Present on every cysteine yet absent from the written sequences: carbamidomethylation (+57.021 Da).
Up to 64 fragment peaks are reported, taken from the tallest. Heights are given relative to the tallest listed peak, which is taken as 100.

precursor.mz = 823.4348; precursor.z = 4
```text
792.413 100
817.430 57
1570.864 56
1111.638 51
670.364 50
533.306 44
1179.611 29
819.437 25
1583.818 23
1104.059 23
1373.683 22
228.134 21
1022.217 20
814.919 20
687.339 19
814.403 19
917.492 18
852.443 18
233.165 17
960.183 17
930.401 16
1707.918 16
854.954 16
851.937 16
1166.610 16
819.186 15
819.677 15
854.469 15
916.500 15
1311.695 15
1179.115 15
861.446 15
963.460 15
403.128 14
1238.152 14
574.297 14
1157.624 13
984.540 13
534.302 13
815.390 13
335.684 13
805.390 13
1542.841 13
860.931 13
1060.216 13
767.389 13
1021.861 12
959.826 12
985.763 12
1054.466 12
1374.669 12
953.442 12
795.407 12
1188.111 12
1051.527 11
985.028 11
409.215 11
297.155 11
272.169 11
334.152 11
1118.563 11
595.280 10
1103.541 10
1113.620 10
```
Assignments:
mz,ion
533.306,y5
670.364,y6
335.684,y6 2+
817.430,y7
409.215,y7 2+
916.500,y8
1373.683,y13
687.339,y13 2+
1583.818,y15
792.413,y15 2+
860.931,y16 2+
574.297,y16 3+
959.826,y26 3+
1021.861,y28 3+
228.134,b2
1570.864,b14
1707.918,b15
854.469,b15 2+
1188.111,b22 2+
851.937,y16-H2O 2+
852.443,y16-NH3 2+
297.155,b3-H2O
1179.115,b22-H2O 2+
1179.611,b22-NH3 2+
819.186,parent-NH3 4+
819.437,parent-NH3 4+ 13C
Top candidate: LNSVQSSERPLFLVHPIEGST[Dehydrated]TVFHSLASR (prob. 10%) or LNSVQSSERPLFLVHPIEGSTT[Dehydrated]VFHSLASR (prob. 10%) or LNSVQSSERPLFLVHPIE[Dehydrated]GSTTVFHSLASR (prob. 5%) or LNSVQSSERPLFLVHPIEGS[Dehydrated]TTVFHSLASR (prob. 5%)
The peaks do not settle the modification site.
Precursor neutral mass: 3289.710 Da

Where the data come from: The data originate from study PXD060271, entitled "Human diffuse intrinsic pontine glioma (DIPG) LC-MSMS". The specimen is from Homo sapiens. Sample conditions: material: cells; extract: anti-Flag immunoprecipitation. The digest was prepared with trypsin. Instrument used: Q Exactive HF. Fragmentation used: HCD.